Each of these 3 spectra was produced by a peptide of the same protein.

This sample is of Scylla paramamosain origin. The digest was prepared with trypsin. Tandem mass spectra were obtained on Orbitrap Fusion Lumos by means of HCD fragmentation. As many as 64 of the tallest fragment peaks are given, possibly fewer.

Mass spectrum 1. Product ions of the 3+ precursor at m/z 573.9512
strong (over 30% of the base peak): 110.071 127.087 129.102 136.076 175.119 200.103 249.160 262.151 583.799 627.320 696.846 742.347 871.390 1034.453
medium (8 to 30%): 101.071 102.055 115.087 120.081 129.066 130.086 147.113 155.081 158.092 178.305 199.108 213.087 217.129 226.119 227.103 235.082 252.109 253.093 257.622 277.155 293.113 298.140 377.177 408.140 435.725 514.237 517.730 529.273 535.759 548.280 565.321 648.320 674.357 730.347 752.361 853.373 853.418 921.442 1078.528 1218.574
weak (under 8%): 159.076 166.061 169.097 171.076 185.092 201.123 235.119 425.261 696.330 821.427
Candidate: GAAQPEAPQPETRPDR
Probability correct: 0.99
Labelled peaks: 175.119 = y1 | 435.725 = y7++ | 548.280 = y9++ | 583.799 = y10++ | 648.320 = y11++ | 696.846 = y12++ | 129.066 = b2 | 200.103 = b3 | 158.092 = y1-NH3 | 627.320 = y5-NH3 | 853.418 = y7-NH3 | 1078.528 = y9-NH3 | 752.361 = y13-NH3++ | 101.071 = a2 | 298.140 = internal PEA | 696.330 = internal PETRPD | 102.055 = immonium E

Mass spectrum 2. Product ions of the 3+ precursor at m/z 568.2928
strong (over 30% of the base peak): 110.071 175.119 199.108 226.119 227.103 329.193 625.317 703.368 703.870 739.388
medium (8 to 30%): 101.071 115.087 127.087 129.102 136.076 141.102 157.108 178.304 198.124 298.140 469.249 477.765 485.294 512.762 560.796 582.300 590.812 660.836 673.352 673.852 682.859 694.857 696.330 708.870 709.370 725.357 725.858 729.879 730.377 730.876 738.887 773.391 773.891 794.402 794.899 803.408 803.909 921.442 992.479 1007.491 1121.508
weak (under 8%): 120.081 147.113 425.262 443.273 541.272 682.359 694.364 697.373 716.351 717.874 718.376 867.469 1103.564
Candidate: PEAPQPETRPDRPGR
Probability correct: 0.99
Labelled peaks: 175.119 = y1 | 329.193 = y3 | 485.294 = y4 | 697.373 = y6 | 477.765 = y8++ | 590.812 = y10++ | 703.368 = y12++ | 738.887 = y13++ | 803.408 = y14++ | 227.103 = b2 | 298.140 = b3 | 157.108 = y1-H2O | 469.249 = y8-NH3++ | 694.364 = y12-H2O++ | 694.857 = y12-NH3++ | 729.879 = y13-H2O++ | 730.377 = y13-NH3++ | 794.402 = y14-H2O++ | 794.899 = y14-NH3++ | 199.108 = a2 | 198.124 = internal PQ-CO | 226.119 = internal PQ | 696.330 = internal PETRPD | 101.071 = immonium Q | 703.870 = y12++ 13C | 730.876 = y13-NH3++ 13C | 739.388 = y13++ 13C | 803.909 = y14++ 13C

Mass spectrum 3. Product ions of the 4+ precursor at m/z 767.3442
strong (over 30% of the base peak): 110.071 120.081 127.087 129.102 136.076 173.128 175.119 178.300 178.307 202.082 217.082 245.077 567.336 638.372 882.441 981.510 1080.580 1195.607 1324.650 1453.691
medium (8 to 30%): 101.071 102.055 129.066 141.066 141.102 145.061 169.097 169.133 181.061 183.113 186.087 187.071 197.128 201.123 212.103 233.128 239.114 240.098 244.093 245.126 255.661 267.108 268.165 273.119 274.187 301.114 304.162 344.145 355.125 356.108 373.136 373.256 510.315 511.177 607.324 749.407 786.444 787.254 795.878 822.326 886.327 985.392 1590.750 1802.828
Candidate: LSGGADEQDEVVM[Oxidation]EHEEDVVDEAGHVVR
Probability correct: 0.99
Labelled peaks: 175.119 = y1 | 274.187 = y2 | 373.256 = y3 | 510.315 = y4 | 255.661 = y4++ | 567.336 = y5 | 638.372 = y6 | 882.441 = y8 | 981.510 = y9 | 1080.580 = y10 | 1195.607 = y11 | 1324.650 = y12 | 1453.691 = y13 | 1590.750 = y14 | 795.878 = y14++ | 201.123 = b2 | 749.407 = y7-H2O | 1802.828 = y16-CH4SO | 183.113 = b2-H2O | 173.128 = a2 | 129.066 = internal GA | 145.061 = internal SG | 186.087 = internal GGA | 187.071 = internal AD | 202.082 = internal SGG | 217.082 = internal DE-CO | 239.114 = internal EH-CO | 244.093 = internal QD | 245.077 = internal DE | 267.108 = internal EH | 273.119 = internal SGGA | 301.114 = internal GGAD | 344.145 = internal DEV | 355.125 = internal DEQ-H2O | 373.136 = internal DEQ | 511.177 = internal HEED | 101.071 = immonium Q | 102.055 = immonium E | 110.071 = immonium H

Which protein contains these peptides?
Calponin-homology (CH) domain-containing protein (O3P69_019218, A0AAW0SWZ8).